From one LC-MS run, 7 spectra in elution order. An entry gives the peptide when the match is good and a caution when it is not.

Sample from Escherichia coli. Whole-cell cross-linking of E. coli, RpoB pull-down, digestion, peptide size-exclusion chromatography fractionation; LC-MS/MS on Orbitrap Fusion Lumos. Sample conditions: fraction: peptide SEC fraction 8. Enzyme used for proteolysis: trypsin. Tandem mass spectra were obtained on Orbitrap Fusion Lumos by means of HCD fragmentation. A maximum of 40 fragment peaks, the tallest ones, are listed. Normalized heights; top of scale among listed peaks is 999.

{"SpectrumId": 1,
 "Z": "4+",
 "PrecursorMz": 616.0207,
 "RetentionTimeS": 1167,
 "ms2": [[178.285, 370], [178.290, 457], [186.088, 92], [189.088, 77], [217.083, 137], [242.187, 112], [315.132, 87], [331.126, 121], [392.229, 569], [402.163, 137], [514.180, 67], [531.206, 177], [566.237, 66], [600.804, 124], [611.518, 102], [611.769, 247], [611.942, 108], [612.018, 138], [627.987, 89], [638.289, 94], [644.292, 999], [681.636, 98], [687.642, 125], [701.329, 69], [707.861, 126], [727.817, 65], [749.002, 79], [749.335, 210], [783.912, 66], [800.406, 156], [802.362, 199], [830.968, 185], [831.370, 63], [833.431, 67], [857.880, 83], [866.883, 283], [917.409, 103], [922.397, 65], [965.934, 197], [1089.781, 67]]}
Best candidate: TDNAEPTEDSSDYHVTTSQHAR, probability 90%
Fragment assignments: 800.406 (y7) | 701.329 (y12++) | 802.362 (y14++) | 866.883 (y15++) | 917.409 (y16++) | 611.942 (y16+++) | 965.934 (y17++) | 644.292 (y17+++) | 749.002 (y20+++) | 217.083 (b2) | 331.126 (b3) | 402.163 (b4) | 531.206 (b5) | 857.880 (y15-H2O++) | 514.180 (b5-NH3) | 189.088 (a2) | 611.518 (prec-H2O++++) | 611.769 (prec-NH3++++) | 186.088 (NA internal) | 315.132 (NAE internal) | 612.018 (prec-NH3++++ 13C)

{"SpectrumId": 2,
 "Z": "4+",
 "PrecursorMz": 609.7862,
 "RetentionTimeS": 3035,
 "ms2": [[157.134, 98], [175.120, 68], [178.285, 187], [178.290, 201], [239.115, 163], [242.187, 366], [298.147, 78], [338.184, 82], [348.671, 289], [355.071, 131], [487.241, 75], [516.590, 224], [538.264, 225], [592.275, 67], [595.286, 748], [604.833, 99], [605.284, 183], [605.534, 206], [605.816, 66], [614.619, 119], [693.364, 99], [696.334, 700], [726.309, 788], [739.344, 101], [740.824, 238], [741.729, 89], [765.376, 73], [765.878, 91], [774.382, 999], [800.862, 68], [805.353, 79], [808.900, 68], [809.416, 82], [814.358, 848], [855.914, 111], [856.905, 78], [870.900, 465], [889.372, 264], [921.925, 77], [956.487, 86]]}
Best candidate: THGVDTDYPLDHEFITGGE[Methyl]YR, probability 85%; alternatively other, probability 15%
Fragment assignments: 175.120 (y1) | 338.184 (y2) | 538.264 (y4) | 595.286 (y5) | 298.147 (y5++) | 696.334 (y6) | 348.671 (y6++) | 809.416 (y7) | 956.487 (y8) | 774.382 (y13++) | 516.590 (y13+++) | 855.914 (y14++) | 239.115 (b2) | 726.309 (b7) | 889.372 (b8) | 740.824 (b13++) | 814.358 (b14++) | 870.900 (b15++) | 614.619 (b16+++) | 765.376 (y13-H2O++) | 805.353 (b14-H2O++) | 605.284 (prec-H2O++++) | 605.534 (prec-NH3++++) | 592.275 (PLDHE internal) | 739.344 (PLDHEF internal) | 765.878 (y13-H2O++ 13C)

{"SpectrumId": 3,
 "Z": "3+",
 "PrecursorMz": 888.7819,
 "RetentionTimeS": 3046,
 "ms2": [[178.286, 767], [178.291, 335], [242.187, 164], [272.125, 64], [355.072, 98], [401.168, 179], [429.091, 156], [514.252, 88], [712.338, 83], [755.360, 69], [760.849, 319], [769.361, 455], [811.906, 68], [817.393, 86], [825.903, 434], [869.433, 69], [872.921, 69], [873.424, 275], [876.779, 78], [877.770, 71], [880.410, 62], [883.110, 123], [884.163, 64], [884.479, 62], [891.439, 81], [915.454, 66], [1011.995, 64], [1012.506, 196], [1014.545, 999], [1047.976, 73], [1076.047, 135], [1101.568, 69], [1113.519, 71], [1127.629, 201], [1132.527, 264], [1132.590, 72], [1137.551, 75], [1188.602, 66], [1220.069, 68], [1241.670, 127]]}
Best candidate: AAEEIKELC[Carbamidomethyl]QNHNIPVELIQC[Carbamidomethyl]R, probability 90%
Fragment assignments: 1014.545 (y8) | 1127.629 (y9) | 1241.670 (y10) | 1011.995 (y16++) | 1076.047 (y17++) | 1132.590 (y18++) | 272.125 (b3) | 401.168 (b4) | 514.252 (b5) | 884.479 (b8) | 712.338 (b12++) | 769.361 (b13++) | 825.903 (b14++) | 1101.568 (b19++) | 1188.602 (y19-NH3++) | 760.849 (b13-NH3++) | 817.393 (b14-NH3++) | 915.454 (b16-NH3++) | 883.110 (prec-NH3+++) | 242.187 (IK internal)

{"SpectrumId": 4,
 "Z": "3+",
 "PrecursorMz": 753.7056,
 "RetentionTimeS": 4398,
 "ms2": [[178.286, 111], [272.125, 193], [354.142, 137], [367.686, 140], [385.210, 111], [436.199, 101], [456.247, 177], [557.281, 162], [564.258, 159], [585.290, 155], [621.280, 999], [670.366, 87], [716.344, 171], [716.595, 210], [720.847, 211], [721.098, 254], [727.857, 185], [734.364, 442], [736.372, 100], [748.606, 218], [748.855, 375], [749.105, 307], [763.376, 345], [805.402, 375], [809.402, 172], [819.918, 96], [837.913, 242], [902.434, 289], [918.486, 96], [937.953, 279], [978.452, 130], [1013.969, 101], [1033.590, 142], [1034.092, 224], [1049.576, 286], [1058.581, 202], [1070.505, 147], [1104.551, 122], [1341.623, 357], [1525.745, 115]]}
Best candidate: no reliable match

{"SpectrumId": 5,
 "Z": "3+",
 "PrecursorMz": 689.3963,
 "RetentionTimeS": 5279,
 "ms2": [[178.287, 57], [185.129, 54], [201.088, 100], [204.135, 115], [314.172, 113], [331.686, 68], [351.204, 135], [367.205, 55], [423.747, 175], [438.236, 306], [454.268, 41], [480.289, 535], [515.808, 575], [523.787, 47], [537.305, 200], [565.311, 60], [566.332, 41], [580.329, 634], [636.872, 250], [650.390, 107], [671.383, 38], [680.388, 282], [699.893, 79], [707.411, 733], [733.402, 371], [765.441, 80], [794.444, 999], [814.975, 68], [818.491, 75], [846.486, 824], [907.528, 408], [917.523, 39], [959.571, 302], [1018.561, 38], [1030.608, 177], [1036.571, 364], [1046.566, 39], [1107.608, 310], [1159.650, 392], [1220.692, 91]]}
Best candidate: not identified

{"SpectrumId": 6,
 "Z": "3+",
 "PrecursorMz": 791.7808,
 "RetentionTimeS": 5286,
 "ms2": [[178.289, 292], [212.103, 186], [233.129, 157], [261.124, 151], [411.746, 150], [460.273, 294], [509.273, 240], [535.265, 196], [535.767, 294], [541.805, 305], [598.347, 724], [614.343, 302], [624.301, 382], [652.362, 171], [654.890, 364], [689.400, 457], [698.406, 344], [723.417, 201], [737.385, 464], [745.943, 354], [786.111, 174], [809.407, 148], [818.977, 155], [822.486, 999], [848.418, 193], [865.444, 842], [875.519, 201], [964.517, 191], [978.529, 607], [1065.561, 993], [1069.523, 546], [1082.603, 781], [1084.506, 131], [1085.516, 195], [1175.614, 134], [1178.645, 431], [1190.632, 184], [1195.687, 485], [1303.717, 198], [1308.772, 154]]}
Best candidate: RPQVLD[Methyl]VPYLLSIQLDSFQK, probability 45%; alternatively R[Methyl]PQVLDVPYLLSIQLDSFQK, probability 40%; alternatively other, probability 15%
These differ only in where the modification sits.
Fragment assignments, taking the likeliest candidate: 509.273 (y4) | 624.301 (y5) | 737.385 (y6) | 865.444 (y7) | 978.529 (y8) | 1065.561 (y9) | 1178.645 (y10) | 723.417 (b6) | 822.486 (b7) | 411.746 (b7++) | 460.273 (b8++) | 1082.603 (b9) | 541.805 (b9++) | 1195.687 (b10) | 598.347 (b10++) | 1308.772 (b11) | 654.890 (b11++) | 698.406 (b12++) | 818.977 (b14++) | 875.519 (b15++) | 848.418 (y7-NH3) | 689.400 (b12-H2O++) | 745.943 (b13-H2O++) | 786.111 (prec-NH3+++) | 233.129 (PY-CO internal) | 261.124 (PY internal)

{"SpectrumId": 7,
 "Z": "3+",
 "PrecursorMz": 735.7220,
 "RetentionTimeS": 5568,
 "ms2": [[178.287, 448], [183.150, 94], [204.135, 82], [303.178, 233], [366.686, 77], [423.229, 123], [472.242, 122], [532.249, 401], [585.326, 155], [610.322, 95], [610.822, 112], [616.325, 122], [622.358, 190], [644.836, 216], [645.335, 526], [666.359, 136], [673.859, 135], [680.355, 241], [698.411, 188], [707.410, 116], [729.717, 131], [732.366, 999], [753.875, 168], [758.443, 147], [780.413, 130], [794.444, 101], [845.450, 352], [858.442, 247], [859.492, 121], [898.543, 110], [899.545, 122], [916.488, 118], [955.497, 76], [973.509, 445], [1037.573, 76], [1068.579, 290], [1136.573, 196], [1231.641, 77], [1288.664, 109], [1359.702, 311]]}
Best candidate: IGSDVLLC[Carbamidomethyl]PLYGALSLNDQR isolated at M+1, probability 99%
Fragment assignments: 303.178 (y2) | 532.249 (y4) | 645.335 (y5) | 732.366 (y6) | 366.686 (y6++) | 845.450 (y7) | 423.229 (y7++) | 916.488 (y8) | 973.509 (y9) | 1136.573 (y10) | 673.859 (y12++) | 753.875 (y13++) | 472.242 (b5) | 585.326 (b6) | 698.411 (b7) | 858.442 (b8) | 955.497 (b9) | 1068.579 (b10) | 1231.641 (b11) | 1288.664 (b12) | 1359.702 (b13) | 616.325 (y11-H2O++) | 729.717 (prec-NH3+++)